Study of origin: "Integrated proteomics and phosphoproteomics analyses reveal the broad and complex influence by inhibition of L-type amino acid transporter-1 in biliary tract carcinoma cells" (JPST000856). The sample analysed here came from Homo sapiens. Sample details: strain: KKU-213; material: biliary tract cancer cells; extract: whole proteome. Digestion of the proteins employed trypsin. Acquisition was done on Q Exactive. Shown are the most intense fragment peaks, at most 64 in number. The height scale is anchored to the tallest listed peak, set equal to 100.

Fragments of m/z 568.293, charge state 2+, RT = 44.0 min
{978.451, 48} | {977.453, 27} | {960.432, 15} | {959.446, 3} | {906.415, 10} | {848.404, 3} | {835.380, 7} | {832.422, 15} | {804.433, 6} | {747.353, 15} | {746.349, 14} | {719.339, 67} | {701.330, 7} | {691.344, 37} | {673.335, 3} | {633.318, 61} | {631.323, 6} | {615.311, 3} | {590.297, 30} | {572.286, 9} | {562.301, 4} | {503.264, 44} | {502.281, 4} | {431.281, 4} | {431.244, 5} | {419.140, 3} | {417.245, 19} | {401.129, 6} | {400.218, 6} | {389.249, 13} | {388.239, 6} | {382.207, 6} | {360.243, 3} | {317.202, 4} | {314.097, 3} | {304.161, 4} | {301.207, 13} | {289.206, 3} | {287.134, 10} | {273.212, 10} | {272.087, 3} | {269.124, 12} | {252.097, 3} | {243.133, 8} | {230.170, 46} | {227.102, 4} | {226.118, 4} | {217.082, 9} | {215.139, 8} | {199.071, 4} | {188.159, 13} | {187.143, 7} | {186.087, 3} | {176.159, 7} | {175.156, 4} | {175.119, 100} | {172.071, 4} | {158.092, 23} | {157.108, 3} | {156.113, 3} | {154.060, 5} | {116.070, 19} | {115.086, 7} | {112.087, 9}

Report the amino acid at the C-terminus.
Residue: arginine (R).

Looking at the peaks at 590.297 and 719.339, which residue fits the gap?
Delta = 129.042; match: glutamate (E) (residue mass 129.043).

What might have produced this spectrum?
(tmt)-ASDSELER (confidence 99%)

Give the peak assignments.
175.119 → y(1)
304.161 → y(2)
417.245 → y(3)
633.318 → y(5)
835.380 → y(7)
301.207 → b(1)
388.239 → b(2)
503.264 → b(3)
590.297 → b(4)
719.339 → b(5)
832.422 → b(6)
157.108 → y(1)-18
158.092 → y(1)-17
287.134 → y(2)-17
400.218 → y(3)-17
615.311 → y(5)-18
572.286 → b(4)-18
701.330 → b(5)-18
273.212 → a(1)
360.243 → a(2)
562.301 → a(4)
691.344 → a(5)
199.071 → internal SE-18
215.139 → internal EL-28
217.082 → internal SE
243.133 → internal EL
419.140 → internal SDSE
112.087 → immonium R-17
230.170 → cleaved tag

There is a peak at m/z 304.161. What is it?
m/z 304.161 represents y(2), namely the last 2 residues (ER), charge 1+.

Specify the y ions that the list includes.
y1, y2, y3, y5 and y7.

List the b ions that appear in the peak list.
b1, b2, b3, b4, b5 and b6.

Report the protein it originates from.
Plectin (PLEC, Q15149), residues 2038 to 2045.